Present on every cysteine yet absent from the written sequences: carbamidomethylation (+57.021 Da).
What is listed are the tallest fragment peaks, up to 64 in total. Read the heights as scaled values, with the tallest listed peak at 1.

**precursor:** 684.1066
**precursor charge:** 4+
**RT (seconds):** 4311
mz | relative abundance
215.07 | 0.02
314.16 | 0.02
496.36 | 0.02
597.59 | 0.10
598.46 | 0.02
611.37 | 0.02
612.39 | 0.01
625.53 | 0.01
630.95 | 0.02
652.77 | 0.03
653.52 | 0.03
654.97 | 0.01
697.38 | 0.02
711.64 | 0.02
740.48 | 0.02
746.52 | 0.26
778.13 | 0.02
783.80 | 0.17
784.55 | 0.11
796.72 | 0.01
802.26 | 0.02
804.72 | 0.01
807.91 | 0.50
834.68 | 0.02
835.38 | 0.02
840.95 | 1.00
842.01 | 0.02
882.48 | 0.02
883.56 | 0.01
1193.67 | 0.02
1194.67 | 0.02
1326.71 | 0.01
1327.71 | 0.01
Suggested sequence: TLVALFTDHQWVEPS(fo)VVTADLHAR - very weak
Neutral mass: 2732.397 Da
Assignments: 746.52 = b7, 783.80 = y20+++, 597.59 = y11++, 652.77 = y12-H2O++, 882.48 = y8, 711.64 = y13++, 611.37 = y5, 496.36 = y4, 1193.67 = y11, 883.56 = y8 isotope, 612.39 = y5 isotope

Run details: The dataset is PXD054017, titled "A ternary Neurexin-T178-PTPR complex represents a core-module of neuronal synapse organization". Species in the dataset: Mus musculus and Rattus norvegicus. Sample conditions: material: brain membrane fraction; treatment: affinity purification with anti-NLGN3; method: Orbitrap Elite, CID top10. Peptides were produced with trypsin as the protease. How were the ions fragmented? By CID. The fragment scans are low resolution (about ±0.5 m/z).